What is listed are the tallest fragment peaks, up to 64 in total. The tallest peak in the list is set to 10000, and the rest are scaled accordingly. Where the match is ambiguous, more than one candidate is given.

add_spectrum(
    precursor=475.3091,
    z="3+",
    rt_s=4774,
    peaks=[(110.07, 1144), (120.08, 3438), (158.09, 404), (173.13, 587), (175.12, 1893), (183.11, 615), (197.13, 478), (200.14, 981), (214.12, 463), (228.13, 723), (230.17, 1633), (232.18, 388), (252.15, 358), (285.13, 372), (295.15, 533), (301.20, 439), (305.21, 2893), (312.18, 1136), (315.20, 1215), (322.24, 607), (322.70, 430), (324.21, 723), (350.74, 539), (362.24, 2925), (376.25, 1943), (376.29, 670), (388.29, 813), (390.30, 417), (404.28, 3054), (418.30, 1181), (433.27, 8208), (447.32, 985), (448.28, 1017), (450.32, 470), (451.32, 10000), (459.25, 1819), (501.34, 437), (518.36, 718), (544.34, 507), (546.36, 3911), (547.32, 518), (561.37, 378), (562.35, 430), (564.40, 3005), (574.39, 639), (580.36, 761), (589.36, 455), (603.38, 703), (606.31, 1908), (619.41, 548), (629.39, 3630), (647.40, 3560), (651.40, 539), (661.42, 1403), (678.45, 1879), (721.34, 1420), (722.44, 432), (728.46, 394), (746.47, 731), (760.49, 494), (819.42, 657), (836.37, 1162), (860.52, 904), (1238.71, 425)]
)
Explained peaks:
451.32 → y1 +K[TMTpro]
564.40 → y2 +L
678.45 → y3 +N
433.27 → b1 +[TMTpro]-Q
546.36 → b2 +L
647.40 → b3 +T
746.47 → b4 +V
860.52 → b5 +N
661.42 → y3-NH3
760.49 → y4-NH3
629.39 → b3-H2O
728.46 → b4-H2O
518.36 → a2
619.41 → a3
200.14 → internal NL-CO
214.12 → internal VN
228.13 → internal NL
305.21 → tag ion
Best match: [TMTpro]-QLTVNLK[TMTpro], probability 99%
Molecular formula: C52[13C]14H116N12[15N]4O17
Error: -0.1 ppm

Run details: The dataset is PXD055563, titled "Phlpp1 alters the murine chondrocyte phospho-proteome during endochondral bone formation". The sample was sourced from Mus musculus. The sample: material: chondrocytes; extract: total protein (unenriched); fraction: 04. Digestion of the proteins employed trypsin. These spectra were measured on Orbitrap Fusion Lumos.